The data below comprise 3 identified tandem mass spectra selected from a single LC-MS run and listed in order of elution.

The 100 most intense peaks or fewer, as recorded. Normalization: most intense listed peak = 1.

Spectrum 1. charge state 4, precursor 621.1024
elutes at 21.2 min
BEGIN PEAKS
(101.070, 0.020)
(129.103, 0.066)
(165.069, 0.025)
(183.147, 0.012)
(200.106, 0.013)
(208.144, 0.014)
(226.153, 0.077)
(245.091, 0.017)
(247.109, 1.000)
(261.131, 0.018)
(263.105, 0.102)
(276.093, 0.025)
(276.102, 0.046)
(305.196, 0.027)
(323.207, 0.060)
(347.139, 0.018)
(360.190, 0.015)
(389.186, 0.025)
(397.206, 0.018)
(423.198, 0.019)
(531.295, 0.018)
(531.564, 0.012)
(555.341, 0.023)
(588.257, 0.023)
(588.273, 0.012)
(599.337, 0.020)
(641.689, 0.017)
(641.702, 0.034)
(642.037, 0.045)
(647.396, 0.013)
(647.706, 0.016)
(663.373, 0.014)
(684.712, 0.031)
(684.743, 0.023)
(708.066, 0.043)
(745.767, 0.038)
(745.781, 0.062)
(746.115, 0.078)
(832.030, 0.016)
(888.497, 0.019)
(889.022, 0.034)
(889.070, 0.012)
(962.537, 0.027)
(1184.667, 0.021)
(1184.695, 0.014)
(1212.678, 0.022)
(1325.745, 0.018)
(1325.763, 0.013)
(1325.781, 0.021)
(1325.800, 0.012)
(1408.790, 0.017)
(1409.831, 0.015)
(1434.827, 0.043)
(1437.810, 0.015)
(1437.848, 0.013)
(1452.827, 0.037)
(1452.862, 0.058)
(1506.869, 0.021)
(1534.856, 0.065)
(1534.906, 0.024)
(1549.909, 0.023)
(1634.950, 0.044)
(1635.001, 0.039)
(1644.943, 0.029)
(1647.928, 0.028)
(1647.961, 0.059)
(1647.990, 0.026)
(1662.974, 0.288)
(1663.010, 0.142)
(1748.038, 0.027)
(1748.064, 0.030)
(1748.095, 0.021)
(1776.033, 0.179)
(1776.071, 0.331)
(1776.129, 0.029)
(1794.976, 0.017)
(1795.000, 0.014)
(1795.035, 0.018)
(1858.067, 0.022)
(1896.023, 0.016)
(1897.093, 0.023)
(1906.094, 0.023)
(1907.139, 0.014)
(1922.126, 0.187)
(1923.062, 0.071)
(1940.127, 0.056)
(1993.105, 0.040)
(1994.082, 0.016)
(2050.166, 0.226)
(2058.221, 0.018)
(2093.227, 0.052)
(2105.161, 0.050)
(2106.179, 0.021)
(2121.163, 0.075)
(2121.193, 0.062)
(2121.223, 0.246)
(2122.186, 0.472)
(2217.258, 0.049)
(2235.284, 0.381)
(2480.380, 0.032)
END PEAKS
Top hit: KPPKPVSKMRMATPLLM(+15.99)QALPM (prob. 0.90)
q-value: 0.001 | Taxon: Homo sapiens | Order not shown by the fragments: K1-P2, K4-T13, Q18-A19, P21-M22
Fragment annotation: {"247.109": "y2 +PM", "360.190": "y3 +L", "226.153": "b2 +KP", "323.207": "b3 +P", "1452.827": "b13", "1549.909": "b14 +P", "1662.974": "b15 +L", "1776.033": "b16 +L", "888.497": "b16++", "1923.062": "b17 +M(+15.99)", "641.702": "b17+++", "2122.186": "b19 +QA", "708.066": "b19+++", "2235.284": "b20 +L", "745.767": "b20+++", "208.144": "b2-H2O", "305.196": "b3-H2O", "1434.827": "b13-H2O", "1644.943": "b15-H2O", "1906.094": "b17-NH3", "2105.161": "b19-NH3", "2217.258": "b20-H2O", "1634.950": "a15", "1748.064": "a16", "200.106": "int QA", "261.131": "int LM(+15.99)", "276.102": "int M(+15.99)Q", "347.139": "int M(+15.99)QA", "389.186": "int LM(+15.99)Q", "101.070": "immonium Q", "642.037": "b17+++ iso1", "2106.179": "b19-NH3 iso1"}

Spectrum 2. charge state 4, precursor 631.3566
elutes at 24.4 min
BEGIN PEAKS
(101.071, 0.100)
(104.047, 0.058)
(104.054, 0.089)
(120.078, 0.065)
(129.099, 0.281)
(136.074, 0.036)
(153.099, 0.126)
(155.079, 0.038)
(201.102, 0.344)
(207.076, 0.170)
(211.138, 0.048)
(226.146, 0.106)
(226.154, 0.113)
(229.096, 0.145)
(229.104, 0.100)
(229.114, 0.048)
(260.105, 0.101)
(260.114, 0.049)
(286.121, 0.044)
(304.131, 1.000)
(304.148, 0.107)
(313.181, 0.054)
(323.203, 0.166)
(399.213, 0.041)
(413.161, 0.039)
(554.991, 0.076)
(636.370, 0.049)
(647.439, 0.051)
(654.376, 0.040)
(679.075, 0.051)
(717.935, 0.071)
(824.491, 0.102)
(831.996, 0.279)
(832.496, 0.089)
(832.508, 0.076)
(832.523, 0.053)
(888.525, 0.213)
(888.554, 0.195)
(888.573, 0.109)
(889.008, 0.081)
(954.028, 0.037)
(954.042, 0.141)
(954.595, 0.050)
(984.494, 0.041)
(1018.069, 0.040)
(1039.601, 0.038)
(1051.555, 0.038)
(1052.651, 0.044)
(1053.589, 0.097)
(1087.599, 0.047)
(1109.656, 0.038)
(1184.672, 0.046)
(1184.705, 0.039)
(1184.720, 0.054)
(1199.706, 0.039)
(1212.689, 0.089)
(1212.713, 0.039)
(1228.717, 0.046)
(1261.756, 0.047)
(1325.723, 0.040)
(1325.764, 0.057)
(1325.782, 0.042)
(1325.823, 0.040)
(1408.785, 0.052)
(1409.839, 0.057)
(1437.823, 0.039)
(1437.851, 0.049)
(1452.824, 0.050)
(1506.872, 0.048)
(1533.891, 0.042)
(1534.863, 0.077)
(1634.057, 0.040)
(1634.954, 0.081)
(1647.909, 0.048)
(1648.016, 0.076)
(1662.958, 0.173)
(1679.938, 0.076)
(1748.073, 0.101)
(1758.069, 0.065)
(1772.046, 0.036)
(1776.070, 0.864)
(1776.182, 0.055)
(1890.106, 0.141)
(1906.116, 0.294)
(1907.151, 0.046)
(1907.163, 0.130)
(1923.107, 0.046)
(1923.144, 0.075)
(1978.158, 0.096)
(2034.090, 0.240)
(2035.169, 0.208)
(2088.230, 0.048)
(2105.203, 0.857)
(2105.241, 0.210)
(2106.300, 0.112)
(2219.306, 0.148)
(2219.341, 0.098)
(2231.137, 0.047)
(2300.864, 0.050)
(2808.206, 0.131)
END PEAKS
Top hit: KPPKPVSKMRMATPLLMQALPMG (prob. 0.99)
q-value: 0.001 | Taxon: Homo sapiens | Order not shown by the fragments: K1-P2, K4-V6, S7-T13, P14-L15, M22-G23
Fragment annotation: {"207.076": "y2 +MG", "304.131": "y3 +P", "226.154": "b2 +KP", "323.203": "b3 +P", "647.439": "b6 +KPV", "1452.824": "b13", "1662.958": "b15 +PL", "831.996": "b15++", "554.991": "b15+++", "1776.070": "b16 +L", "888.525": "b16++", "1907.151": "b17 +M", "954.042": "b17++", "636.370": "b17+++", "2035.169": "b18 +Q", "1018.069": "b18++", "679.075": "b18+++", "1053.589": "b19++ +A", "2219.306": "b20 +L", "286.121": "y3-H2O", "399.213": "y4-H2O", "153.099": "b3-H2O++", "717.935": "b13-H2O++", "1758.069": "b16-H2O", "1890.106": "b17-NH3", "2088.230": "b19-H2O", "1634.954": "a15", "201.102": "int PM-CO", "229.104": "int PM", "260.105": "int MQ", "101.071": "immonium Q", "104.054": "immonium M", "832.496": "b15++ iso1", "832.508": "b15++ iso1"}

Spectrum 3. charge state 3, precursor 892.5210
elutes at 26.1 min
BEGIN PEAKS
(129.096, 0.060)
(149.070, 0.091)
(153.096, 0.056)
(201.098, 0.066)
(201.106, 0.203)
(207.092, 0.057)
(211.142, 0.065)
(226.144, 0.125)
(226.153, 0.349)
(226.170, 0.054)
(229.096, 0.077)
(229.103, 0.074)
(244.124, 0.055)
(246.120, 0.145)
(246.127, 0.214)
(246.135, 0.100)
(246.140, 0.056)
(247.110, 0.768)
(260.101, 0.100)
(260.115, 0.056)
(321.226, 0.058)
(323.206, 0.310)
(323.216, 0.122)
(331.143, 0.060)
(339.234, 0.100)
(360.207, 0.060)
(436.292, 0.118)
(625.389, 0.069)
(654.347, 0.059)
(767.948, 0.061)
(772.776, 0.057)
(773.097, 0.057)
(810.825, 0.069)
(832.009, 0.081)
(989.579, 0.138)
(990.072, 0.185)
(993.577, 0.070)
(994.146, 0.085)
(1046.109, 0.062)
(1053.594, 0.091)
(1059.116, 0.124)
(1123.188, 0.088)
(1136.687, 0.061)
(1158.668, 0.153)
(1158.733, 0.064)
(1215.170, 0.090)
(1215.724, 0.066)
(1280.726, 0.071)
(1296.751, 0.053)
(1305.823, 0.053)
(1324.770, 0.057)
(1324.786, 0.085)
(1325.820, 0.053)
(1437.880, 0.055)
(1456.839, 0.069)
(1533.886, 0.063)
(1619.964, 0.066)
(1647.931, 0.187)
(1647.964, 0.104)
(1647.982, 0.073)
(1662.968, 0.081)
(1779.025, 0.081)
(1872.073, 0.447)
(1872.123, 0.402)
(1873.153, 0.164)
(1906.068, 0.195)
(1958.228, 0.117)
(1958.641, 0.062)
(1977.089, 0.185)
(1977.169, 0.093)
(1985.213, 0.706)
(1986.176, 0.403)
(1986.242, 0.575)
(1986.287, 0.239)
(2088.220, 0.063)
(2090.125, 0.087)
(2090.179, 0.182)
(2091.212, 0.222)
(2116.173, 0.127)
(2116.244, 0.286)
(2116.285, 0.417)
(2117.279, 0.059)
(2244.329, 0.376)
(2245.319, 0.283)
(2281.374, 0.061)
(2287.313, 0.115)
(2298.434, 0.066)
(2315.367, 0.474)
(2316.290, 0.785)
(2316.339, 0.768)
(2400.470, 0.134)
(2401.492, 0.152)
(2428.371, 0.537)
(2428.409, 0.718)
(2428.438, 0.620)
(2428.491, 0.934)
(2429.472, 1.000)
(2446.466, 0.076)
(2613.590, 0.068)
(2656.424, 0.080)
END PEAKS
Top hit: LPKPPKPVSKMRMATPLLMQALPM (prob. 0.90)
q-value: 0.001 | Taxon: Homo sapiens | Order not shown by the fragments: L1-P2, P5-T15, P16-L17, Q20-A21, P23-M24
Fragment annotation: {"247.110": "y2 +PM", "360.207": "y3 +L", "211.142": "b2 +LP", "339.234": "b3 +K", "436.292": "b4 +P", "1662.968": "b15", "832.009": "b15++", "1873.153": "b17 +PL", "1986.176": "b18 +L", "993.577": "b18++", "1059.116": "b19++ +M", "2316.290": "b21 +QA", "1158.668": "b21++", "1215.170": "b22++ +L", "229.103": "y2-H2O", "321.226": "b3-H2O"}

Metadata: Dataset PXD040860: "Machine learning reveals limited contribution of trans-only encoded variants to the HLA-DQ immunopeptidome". The sample was sourced from Homo sapiens. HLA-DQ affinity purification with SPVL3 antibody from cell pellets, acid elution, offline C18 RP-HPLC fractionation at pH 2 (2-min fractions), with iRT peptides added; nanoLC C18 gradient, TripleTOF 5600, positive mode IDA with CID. Sample details: run type: fraction series; strain: IHW09023; material: HLA-homozygous B lymphoblastoid cells; medium: RPMI with 15% fetal bovine serum and sodium pyruvate; extract: HLA-DQ-bound peptides (SPVL3 antibody affinity eluate); fraction: RP-HPLC fraction 25. Undigested sample; no protease applied. MS/MS acquired on TripleTOF 5600.